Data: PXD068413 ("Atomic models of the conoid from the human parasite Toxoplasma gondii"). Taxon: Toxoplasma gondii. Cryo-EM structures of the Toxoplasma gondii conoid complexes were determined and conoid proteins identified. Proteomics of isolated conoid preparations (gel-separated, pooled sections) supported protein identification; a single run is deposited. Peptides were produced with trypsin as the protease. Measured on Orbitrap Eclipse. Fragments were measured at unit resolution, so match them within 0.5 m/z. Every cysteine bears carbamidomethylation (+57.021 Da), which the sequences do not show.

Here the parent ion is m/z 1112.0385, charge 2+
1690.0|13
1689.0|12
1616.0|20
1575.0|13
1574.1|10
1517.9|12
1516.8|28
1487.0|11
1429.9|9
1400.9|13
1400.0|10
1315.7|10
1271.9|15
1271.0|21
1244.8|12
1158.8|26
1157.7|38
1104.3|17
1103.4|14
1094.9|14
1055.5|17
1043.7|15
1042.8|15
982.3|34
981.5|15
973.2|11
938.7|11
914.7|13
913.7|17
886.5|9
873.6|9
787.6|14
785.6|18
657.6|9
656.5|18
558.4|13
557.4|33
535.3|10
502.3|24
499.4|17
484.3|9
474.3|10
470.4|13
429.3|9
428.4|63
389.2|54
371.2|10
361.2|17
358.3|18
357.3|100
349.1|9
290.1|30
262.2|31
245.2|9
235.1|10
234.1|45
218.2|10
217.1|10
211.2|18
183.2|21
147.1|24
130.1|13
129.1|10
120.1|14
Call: NFSGEDSSEIDEKEVSLPIK 0.99
Modified residues: none | Theoretical neutral mass: 2222.0590 Da | Backbone bonds with an ion: 13 of 19 | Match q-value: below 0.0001 | Source protein: MIC2-associated protein M2AP (TGME49_214940, S8GDJ1) | Taxon: Toxoplasma gondii | Neutral mass: 2222.062 Da | Order not shown by the fragments: N1-F2, G4-E5, S7-I10, P18-I19
Annotated peaks: y3+ 357.3, b4-NH3+ 389.2, a2+ 234.1, y10+ 1157.7, y5+ 557.4, b2+ 262.2, y10+ isotope 1158.8, y1+ 147.1, y3+ isotope 358.3, y7+ 785.6, y6+ 656.5, y8+ 913.7, y9+ 1042.8, y18++ 981.5, precursor-H2O++ 1103.4, imm. F 120.1, y14++ 787.6, y4+ 470.4, y15+ isotope 1690.0, y5+ isotope 558.4, y15+ 1689.0, b5+ 535.3, y1-H2O+ 129.1, y6+ isotope 657.6, b3+ 349.1, b2-NH3+ 245.2